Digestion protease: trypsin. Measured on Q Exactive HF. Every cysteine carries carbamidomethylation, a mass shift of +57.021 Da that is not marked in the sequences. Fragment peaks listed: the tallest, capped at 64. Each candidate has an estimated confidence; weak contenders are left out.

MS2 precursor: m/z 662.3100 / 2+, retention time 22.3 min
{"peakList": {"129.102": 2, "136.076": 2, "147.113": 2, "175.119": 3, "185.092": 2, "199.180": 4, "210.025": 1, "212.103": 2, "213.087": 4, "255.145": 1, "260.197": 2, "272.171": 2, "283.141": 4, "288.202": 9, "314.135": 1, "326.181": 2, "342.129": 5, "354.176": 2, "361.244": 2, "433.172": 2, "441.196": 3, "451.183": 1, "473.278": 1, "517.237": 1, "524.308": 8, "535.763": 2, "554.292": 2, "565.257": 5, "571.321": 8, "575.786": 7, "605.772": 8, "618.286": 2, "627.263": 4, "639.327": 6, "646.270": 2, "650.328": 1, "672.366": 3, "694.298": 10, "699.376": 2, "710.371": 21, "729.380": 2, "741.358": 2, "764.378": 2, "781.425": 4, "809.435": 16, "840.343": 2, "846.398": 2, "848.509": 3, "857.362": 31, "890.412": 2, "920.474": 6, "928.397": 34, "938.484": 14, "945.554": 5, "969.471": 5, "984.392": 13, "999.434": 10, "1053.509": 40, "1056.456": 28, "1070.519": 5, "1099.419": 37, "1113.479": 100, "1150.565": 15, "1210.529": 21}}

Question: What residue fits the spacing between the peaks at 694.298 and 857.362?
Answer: The match is tyrosine (Y): gap 163.064, residue mass 163.063.

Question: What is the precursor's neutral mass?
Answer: That works out to 1322.605 Da: (m/z − 1.00728) × 2.

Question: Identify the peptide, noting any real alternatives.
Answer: LPGGAAYEMQMR
How sure: 0.99

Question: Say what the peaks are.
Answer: 136.08 is immonium Y; 175.12 is y1; 212.10 is int. PGG; 283.14 is int. PGGA; 354.18 is int. PGGAA; 517.24 is int. PGGAAY; 565.26 is y4; 605.77 is y11(2+); 694.30 is y5; 741.36 is b8-18; 840.34 is y6-17; 857.36 is y6; 890.41 is b9; 928.40 is y7; 999.43 is y8; 1056.46 is y9; 1113.48 is y10; 1210.53 is y11
Likely interfering peptide: ATPDQVADYTLK, charge 2, m/z 661.34; its peaks: 147.11 is y1; 260.20 is y2; 361.24 is y3; 524.31 is y4; 710.37 is y6; 809.44 is y7